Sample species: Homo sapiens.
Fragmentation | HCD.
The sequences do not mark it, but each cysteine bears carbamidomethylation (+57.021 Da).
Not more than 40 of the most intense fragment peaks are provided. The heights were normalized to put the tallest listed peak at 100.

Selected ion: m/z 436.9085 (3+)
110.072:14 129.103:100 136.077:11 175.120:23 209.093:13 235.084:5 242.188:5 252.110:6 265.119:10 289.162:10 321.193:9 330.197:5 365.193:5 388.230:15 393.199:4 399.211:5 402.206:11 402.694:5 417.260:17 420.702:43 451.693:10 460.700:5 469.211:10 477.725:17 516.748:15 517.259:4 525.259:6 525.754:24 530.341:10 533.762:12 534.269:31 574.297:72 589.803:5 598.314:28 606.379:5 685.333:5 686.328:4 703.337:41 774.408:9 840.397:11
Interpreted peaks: 175.12 is y1, 289.16 is y2, 388.23 is y3, 574.30 is y5, 703.34 is y6, 840.40 is y7, 420.70 is y7++, 477.73 is y8++, 534.27 is y9++, 598.31 is y10++, 399.21 is y10+++, 242.19 is b2, 606.38 is b5, 685.33 is y6-H2O, 469.21 is y8-NH3++, 525.26 is y9-H2O++, 525.75 is y9-NH3++, 589.80 is y10-NH3++, 252.11 is internal-NH, 365.19 is internal-INH, 110.07 is immonium H
Possible peptides:
#1 IKINHEGEVNR (99%)
PTMs: none; Chemical formula: C55H93N19O18; Bonds covered: 9 of 10; Residues whose order the peaks leave open: G7-E8